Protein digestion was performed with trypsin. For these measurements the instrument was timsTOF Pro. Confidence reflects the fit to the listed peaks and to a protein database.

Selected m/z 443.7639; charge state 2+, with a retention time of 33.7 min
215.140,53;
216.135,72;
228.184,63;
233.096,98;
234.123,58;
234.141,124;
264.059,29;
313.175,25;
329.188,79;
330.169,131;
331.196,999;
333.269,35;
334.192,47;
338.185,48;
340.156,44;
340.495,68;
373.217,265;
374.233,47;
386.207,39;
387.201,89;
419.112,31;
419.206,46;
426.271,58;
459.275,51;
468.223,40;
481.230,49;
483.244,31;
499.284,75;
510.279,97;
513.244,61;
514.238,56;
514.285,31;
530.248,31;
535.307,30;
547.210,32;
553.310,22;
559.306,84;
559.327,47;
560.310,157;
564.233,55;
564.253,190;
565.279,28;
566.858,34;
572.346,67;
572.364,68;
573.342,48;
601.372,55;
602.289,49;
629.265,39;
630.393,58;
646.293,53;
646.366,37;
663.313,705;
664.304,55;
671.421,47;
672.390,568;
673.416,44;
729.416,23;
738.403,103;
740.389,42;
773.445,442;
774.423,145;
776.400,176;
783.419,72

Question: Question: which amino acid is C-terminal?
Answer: Lysine (K).

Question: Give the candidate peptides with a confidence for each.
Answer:
#1 LTLDIPSK [98%]

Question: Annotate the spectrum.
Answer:
* 234.141 = y2
* 331.196 = y3
* 559.306 = y5
* 672.390 = y6
* 773.445 = y7
* 215.140 = b2
* 216.135 = y2-H2O
* 426.271 = y4-H2O

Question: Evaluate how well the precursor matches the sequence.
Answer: Theory gives m/z 443.7658; the error is then -4.4 ppm.

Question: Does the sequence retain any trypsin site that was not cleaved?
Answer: It has none.

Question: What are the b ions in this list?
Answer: b2.